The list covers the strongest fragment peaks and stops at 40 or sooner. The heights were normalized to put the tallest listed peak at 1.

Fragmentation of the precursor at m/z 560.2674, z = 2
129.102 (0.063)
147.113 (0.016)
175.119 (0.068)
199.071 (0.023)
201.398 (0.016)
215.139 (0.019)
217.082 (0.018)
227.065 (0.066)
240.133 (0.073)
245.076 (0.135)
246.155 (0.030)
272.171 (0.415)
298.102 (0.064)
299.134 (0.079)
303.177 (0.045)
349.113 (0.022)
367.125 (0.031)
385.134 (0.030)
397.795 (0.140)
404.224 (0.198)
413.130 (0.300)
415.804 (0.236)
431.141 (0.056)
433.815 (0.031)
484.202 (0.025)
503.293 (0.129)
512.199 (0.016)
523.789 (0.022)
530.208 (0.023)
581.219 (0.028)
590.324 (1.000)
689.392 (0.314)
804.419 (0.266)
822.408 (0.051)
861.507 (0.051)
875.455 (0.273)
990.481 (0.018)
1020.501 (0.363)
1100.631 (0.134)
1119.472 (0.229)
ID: EDADVSVTQR, 99%
Modified residues: none | Molecular formula: C44H74N14O20 | Calculated mass: 1118.5204 Da | Mass error: -0.1 ppm | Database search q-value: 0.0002 | Source protein: Fanconi anemia group I protein (FANCI, Q9NVI1) | Precursor neutral mass: 1118.520 Da | Stretches of unproven order: none
Annotation: y(1)+ at 175.119; a(2)+ at 217.082; b(2)-H2O+ at 227.065; b(2)+ at 245.076; b(3)-H2O+ at 298.102; y(2)+ at 303.177; y(3)+ at 404.224; b(4)-H2O+ at 413.130; b(4)+ at 431.141; y(4)+ at 503.293; b(5)-H2O+ at 512.199; b(5)+ at 530.208; y(5)+ at 590.324; y(6)+ at 689.392; y(7)+ at 804.419; y(8)+ at 875.455; y(9)+ at 990.481

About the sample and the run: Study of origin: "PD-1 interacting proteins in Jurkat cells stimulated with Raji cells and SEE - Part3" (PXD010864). The specimen is from Homo sapiens. Affinity purification-mass spectrometry of Twin-Strep-tagged PD-1 expressed in Jurkat T cells to define the PD-1 interactome after contact with Raji B cells, with or without PD-L1 and the superantigen SEE. Cells were lysed before or 2 and 5 min after contact, with untagged PD-1 Jurkat cells as specificity controls, in three biological replicates. The runs here are peak lists from data-dependent runs used for spectral library building. The sample: strain: Jurkat T cells with Raji B cells; material: cell lysate; extract: Strep-Tactin affinity purification of PD-1 complexes. The proteins were cleaved with trypsin. What were the spectra measured on? Orbitrap Fusion Lumos. Charge deconvolution was applied to those fragments whose charge was readable.